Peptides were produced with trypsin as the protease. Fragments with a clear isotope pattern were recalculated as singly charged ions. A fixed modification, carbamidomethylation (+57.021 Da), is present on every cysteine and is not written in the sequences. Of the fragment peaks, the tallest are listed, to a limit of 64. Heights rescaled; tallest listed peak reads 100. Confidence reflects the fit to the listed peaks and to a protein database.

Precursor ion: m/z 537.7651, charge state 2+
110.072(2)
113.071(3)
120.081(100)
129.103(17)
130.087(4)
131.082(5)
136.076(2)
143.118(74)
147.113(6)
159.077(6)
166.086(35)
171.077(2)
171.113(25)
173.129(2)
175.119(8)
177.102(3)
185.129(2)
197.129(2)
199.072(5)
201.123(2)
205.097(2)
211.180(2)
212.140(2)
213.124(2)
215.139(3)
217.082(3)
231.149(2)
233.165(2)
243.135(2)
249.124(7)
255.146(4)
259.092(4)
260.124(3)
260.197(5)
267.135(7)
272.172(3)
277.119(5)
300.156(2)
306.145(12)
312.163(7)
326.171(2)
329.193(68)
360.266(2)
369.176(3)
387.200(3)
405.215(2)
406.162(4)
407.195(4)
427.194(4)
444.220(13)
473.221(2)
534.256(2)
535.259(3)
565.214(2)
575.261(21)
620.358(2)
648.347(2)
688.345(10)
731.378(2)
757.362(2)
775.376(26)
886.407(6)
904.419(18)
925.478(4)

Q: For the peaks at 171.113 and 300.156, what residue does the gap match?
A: Gap: 129.043 | Match: glutamate (E) | Residue mass: 129.043

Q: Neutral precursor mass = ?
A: The calculation (m/z − 1.00728) × 2 returns 1073.516 Da.

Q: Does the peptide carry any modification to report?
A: None.

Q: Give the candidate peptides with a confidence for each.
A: GLESLMDGPR [very high, 99%]

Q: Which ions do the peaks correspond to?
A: 143.118 [a2], 171.113 [b2], 173.129 [internal SL-CO], 175.119 [y1], 199.072 [internal ES-H2O], 201.123 [internal SL], 215.139 [internal LE-CO], 217.082 [internal ES], 243.135 [internal LE], 255.146 [y2-NH3], 272.172 [y2], 300.156 [b3], 312.163 [y3-NH3], 329.193 [y3], 369.176 [b4-H2O], 427.194 [y4-NH3], 444.220 [y4], 575.261 [y5], 688.345 [y6], 757.362 [y7-H2O], 775.376 [y7], 886.407 [y8-H2O], 904.419 [y8]

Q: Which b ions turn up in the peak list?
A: b2 and b3.

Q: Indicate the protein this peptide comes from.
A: Cullin-4A (LOC118273587, A0A9R0DXA0, Spodoptera frugiperda), residues 340 to 349; the same sequence is also encoded elsewhere (other genes: 1).